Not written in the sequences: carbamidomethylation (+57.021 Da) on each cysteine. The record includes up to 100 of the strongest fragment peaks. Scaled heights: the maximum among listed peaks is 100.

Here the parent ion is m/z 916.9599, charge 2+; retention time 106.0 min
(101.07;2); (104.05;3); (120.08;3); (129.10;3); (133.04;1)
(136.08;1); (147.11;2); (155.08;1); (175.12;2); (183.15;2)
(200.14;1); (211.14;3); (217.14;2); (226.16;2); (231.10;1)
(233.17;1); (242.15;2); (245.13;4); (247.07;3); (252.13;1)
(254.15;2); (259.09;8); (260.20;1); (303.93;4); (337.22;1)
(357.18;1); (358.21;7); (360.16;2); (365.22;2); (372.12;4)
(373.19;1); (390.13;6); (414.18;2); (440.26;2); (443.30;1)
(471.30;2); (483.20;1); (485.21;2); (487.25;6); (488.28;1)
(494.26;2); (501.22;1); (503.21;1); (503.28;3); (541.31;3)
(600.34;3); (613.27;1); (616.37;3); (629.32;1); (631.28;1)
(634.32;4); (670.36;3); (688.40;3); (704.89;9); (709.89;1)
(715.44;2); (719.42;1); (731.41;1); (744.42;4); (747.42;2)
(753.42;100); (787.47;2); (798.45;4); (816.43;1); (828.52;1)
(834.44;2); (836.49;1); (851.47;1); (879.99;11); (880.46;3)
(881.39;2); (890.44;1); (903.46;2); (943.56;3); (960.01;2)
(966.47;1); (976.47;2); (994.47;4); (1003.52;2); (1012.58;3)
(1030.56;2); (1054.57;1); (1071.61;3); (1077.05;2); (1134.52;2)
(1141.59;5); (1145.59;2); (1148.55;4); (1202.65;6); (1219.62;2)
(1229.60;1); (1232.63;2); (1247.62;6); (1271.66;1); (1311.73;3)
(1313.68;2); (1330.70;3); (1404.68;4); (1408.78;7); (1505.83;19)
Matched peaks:
ion	m/z
y1	147.11
y2	260.20
y4	503.28
y5	616.37
y6	715.44
y7	828.52
y8	943.56
y9	1071.61
y10	1202.65
y11	1330.70
b2	259.09
b3	390.13
b4	503.21
b5	631.28
y1-H2O	129.10
y9-NH3	1054.57
y11-NH3	1313.68
b3-H2O	372.12
b4-H2O	485.21
b5-H2O	613.27
a2	231.10
imm(Q)	101.07
imm(M)	104.05
First choice: EEMLQMQDIVLNEIK
Estimated probability: 99%
Modified residues: none | Calculated monoisotopic mass: 1831.9060 Da | Error: -0.4 ppm | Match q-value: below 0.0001 | Protein: DNA polymerase beta (Polb, Q8K409) | Protein's organism: Mus musculus | Precursor neutral mass: 1831.905 Da

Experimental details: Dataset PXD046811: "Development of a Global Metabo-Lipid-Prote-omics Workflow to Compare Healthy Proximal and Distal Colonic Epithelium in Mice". Sample source (organism): Mus musculus. Cleaved with trypsin. Note that the data were acquired on Q Exactive HF-X with HCD fragmentation.